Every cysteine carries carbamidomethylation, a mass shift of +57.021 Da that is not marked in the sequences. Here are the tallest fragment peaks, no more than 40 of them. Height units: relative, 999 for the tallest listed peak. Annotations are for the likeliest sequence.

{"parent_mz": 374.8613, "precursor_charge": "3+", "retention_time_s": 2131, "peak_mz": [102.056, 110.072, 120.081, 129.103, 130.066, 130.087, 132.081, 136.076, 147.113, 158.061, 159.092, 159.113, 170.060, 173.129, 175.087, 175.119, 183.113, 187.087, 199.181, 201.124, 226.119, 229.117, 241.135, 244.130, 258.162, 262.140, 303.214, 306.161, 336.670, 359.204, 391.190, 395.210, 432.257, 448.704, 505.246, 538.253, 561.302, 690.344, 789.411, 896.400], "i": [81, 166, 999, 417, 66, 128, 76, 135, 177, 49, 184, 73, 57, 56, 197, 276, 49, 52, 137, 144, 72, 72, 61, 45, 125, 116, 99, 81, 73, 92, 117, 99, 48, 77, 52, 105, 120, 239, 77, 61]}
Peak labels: y1 = 147.113, y2 = 262.140, y4 = 538.253, y7 = 896.400, y7++ = 448.704, y8++ = 505.246, y1-H2O = 129.103, y1-NH3 = 130.087, y2-H2O = 244.130, y3-H2O++ = 187.087, a2 = 199.181, immonium E = 102.056, immonium F = 120.081
Proposed peptides: {"LLDDKFEDK": 0.99}
Calculated monoisotopic mass: 1121.5605 Da | Matched intensity: 46% | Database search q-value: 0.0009 | Neutral mass: 1121.562 Da

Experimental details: Proteolysis: trypsin. Spectra were acquired by HCD fragmentation; the instrument was Q Exactive.